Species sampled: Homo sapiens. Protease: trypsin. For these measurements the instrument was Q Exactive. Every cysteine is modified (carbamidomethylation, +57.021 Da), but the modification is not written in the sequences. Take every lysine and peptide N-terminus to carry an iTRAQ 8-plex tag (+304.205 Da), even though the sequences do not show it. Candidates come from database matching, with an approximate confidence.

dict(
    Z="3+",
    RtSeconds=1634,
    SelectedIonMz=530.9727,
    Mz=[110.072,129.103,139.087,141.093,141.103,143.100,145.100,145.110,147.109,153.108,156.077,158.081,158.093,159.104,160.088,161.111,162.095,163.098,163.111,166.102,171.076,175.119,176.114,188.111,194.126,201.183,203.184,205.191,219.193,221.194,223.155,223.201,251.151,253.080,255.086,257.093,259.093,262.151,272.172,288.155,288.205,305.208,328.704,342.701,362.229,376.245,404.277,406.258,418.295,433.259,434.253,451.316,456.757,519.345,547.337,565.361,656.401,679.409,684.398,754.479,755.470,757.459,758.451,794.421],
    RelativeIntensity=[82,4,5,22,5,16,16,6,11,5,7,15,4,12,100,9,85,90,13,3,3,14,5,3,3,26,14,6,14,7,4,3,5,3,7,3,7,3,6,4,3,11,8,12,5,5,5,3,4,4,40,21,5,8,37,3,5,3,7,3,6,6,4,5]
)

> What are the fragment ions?
110.072 is Imm-H | 342.701 is b3++ | 406.258 is a1 | 434.253 is b1 | 451.316 is y1 | 456.757 is b5++ | 519.345 is a2 | 547.337 is b2 | 565.361 is y2 | 656.401 is a3 | 679.409 is y3 | 684.398 is b3 | 794.421 is y4

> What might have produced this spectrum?
1. ELHLDNNK | confident, 99%

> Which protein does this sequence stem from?
Biglycan (BGN, P21810), residues 281 to 288; number of other genes with the same peptide: 1.

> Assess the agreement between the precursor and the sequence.
Theoretical m/z 530.9735; mass error -1.5 ppm.

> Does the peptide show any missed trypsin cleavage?
The peptide contains none.

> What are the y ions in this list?
y1, y2, y3 and y4.